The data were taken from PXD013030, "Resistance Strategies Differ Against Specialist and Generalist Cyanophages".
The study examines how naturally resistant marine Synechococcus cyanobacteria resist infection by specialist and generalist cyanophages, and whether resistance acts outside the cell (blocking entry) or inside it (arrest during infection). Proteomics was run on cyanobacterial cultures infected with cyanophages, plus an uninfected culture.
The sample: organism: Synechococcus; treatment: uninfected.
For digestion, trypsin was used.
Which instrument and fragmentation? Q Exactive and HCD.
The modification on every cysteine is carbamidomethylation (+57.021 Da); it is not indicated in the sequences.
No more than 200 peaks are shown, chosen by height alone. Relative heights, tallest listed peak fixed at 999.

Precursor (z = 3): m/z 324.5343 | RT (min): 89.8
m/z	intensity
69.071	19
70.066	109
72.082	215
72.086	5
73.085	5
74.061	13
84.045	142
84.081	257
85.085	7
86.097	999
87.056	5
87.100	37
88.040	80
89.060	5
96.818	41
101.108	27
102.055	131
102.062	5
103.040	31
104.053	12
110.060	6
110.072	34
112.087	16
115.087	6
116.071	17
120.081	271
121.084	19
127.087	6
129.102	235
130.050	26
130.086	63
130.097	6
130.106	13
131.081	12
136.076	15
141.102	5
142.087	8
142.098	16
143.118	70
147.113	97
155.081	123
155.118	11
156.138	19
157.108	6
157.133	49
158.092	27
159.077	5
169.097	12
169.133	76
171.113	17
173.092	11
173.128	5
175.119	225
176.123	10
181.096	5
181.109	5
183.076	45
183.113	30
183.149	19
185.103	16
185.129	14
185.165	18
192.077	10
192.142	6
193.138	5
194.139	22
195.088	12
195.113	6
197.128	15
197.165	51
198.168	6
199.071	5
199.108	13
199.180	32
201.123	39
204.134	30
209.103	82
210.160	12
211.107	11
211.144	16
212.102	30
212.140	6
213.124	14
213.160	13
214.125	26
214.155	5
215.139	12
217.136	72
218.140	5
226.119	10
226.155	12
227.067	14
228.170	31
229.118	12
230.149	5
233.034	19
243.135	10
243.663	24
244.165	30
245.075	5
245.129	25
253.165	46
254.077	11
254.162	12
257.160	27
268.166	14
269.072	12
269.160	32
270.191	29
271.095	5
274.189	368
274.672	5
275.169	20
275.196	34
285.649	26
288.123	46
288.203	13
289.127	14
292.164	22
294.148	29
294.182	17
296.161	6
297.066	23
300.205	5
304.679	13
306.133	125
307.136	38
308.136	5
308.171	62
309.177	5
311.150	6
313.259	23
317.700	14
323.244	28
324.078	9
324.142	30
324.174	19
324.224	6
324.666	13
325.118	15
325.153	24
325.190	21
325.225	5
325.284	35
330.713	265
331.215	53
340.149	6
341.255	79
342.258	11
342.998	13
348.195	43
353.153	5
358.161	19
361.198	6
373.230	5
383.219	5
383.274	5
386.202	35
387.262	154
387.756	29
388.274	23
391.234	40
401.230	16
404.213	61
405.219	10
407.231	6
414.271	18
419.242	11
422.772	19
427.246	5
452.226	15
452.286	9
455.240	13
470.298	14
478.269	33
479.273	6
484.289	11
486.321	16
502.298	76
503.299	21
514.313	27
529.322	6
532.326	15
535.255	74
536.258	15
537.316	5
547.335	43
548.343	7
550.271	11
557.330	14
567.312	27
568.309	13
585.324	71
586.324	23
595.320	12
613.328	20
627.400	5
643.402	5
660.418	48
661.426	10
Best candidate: KVLEDLVR
Posterior probability: 99%
Competing matches: none
Modified residues: none
Formula: C43H78N12O13
Calculated monoisotopic mass: 970.5811 Da
Error: -0.1 ppm
Intensity explained: 41%
Bond coverage: 6 of 7
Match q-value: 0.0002
Annotation: V immonium = 72.082, V immonium isotope = 73.085, E-H2O immonium = 84.045, K-NH3 immonium = 84.081, K-NH3 immonium isotope = 85.085, L/I immonium = 86.097, L/I immonium isotope = 87.100, D immonium = 88.040, a1+ = 101.108, E immonium = 102.055, R-NH3 immonium = 112.087, y1-H2O+ = 157.108, y1-NH3+ = 158.092, y1+ = 175.119, y1+ isotope = 176.123, y3++ = 194.139, b2-H2O+ = 210.160, b2-NH3+ = 211.144, b2+ = 228.170, y2-NH3+ = 257.160, y2+ = 274.189, a3+ = 313.259, LED-H2O internal = 340.149, b3+ = 341.255, b3+ isotope = 342.258, LED internal = 358.161, b4-H2O+ = 452.286, b4+ = 470.298, y4-H2O+ = 484.289, y4+ = 502.298, y4+ isotope = 503.299, a5+ = 557.330, b5-H2O+ = 567.312, b5+ = 585.324, b5+ isotope = 586.324, y5-H2O+ = 613.328